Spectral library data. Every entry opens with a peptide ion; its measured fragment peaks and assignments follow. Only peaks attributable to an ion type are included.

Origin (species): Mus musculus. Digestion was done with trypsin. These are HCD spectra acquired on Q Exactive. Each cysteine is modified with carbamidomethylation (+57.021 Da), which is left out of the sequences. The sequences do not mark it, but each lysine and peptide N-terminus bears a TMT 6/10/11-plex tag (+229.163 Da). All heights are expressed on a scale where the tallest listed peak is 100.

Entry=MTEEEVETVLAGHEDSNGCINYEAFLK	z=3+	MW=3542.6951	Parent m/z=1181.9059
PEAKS
- Mz 110.072 Int 79 Imm-H
- Mz 120.081 Int 88 Imm-F
- Mz 167.093 Int 17 internal GH-CO
- Mz 195.088 Int 21 internal GH
- Mz 230.170 Int 100 cleaved tag
- Mz 267.109 Int 10 internal HE
- Mz 278.113 Int 25 internal NY
- Mz 333.216 Int 14 a1
- Mz 361.211 Int 27 b1
- Mz 376.276 Int 94 y1
- Mz 391.198 Int 31 internal INY
- Mz 439.156 Int 9 internal GHED
- Mz 462.260 Int 9 b2
- Mz 489.360 Int 42 y2
- Mz 591.302 Int 24 b3
- Mz 636.429 Int 30 y3
- Mz 707.466 Int 35 y4
- Mz 720.344 Int 25 b4
- Mz 836.512 Int 16 y5
- Mz 849.386 Int 77 b5
- Mz 948.454 Int 35 b6
- Mz 999.571 Int 13 y6
- Mz 1077.497 Int 24 b7
- Mz 1113.617 Int 14 y7
- Mz 1160.533 Int 26 b8-H2O
- Mz 1178.546 Int 18 b8
- Mz 1259.604 Int 20 b9-H2O
- Mz 1390.697 Int 14 b10
P(correct): 99%

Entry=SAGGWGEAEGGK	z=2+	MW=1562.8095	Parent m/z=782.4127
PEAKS
- Mz 230.171 Int 100 cleaved tag
- Mz 289.208 Int 13 a1
- Mz 317.203 Int 26 b1
- Mz 360.245 Int 9 a2
- Mz 376.276 Int 21 y1
- Mz 388.240 Int 14 b2
- Mz 433.298 Int 11 y2
- Mz 445.262 Int 17 b3
- Mz 474.288 Int 3 a4
- Mz 490.320 Int 31 y3
- Mz 502.283 Int 12 b4
- Mz 619.363 Int 9 y4
- Mz 660.368 Int 13 a5
- Mz 688.362 Int 10 b5
- Mz 690.402 Int 12 y5
- Mz 745.387 Int 3 b6
- Mz 773.407 Int 3 parent-H2O^2
- Mz 846.431 Int 7 a7
- Mz 874.426 Int 17 b7
- Mz 876.462 Int 13 y7
- Mz 945.457 Int 8 b8
- Mz 1074.504 Int 3 b9
- Mz 1176.583 Int 3 y10
- Mz 1247.620 Int 3 y11
P(correct): 99%